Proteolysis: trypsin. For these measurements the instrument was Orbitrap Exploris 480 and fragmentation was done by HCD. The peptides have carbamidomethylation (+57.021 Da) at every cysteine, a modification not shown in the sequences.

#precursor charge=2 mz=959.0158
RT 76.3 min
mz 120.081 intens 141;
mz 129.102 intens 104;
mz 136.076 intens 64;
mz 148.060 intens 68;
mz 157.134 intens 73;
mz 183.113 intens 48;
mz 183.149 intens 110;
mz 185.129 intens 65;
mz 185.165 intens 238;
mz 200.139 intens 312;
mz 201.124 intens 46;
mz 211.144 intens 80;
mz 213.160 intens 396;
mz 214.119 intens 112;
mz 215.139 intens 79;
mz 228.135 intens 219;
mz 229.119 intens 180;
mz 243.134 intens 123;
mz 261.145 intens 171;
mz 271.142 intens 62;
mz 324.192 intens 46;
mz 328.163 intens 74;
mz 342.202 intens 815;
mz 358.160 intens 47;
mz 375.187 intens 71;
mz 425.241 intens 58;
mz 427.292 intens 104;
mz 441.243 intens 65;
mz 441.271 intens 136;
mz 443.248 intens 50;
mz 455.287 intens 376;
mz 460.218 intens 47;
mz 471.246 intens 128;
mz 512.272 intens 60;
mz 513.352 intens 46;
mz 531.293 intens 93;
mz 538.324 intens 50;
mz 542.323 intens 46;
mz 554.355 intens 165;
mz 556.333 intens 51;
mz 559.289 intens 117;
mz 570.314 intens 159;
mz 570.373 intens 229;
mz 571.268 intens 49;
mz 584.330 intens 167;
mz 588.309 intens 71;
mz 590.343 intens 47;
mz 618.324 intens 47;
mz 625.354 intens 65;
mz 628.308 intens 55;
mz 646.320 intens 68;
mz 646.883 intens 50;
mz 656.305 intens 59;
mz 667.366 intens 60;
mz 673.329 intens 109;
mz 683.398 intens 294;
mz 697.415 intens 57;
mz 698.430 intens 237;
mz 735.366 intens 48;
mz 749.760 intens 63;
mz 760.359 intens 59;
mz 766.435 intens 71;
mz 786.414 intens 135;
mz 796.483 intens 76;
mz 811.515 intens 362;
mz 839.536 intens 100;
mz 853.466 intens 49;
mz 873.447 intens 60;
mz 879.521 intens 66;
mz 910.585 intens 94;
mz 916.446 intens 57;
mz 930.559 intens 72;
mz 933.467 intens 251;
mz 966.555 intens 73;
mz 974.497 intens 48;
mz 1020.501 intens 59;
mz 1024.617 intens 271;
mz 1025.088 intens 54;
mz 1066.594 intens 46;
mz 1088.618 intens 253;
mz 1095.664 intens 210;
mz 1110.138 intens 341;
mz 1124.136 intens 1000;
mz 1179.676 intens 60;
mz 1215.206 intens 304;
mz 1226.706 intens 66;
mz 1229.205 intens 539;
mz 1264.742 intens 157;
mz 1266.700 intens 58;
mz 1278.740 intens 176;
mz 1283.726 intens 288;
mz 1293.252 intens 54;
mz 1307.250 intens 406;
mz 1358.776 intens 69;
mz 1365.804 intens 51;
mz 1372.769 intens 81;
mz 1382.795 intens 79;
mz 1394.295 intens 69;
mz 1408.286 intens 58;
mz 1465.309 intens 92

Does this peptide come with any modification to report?
No, none.

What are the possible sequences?
IVEIVELTSPTFGGVNLE
Posterior probability: 99%

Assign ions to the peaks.
148.060 y1
261.145 y2
375.187 y3
735.366 y7
933.467 y9
1020.501 y10
213.160 b2
342.202 b3
455.287 b4
554.355 b5
683.398 b6
796.483 b7
243.134 y2-H2O
358.160 y3-NH3
571.268 y6-NH3
916.446 y9-NH3
324.192 b3-H2O
879.521 b8-H2O
966.555 b9-H2O
185.165 a2
427.292 a4
214.119 internal GGV
271.142 internal GVN
328.163 internal GGVN
441.271 internal VEIV
443.248 internal VELT
460.218 internal PTFGG
471.246 internal EIVE
559.289 internal PTFGGV
120.081 imm. F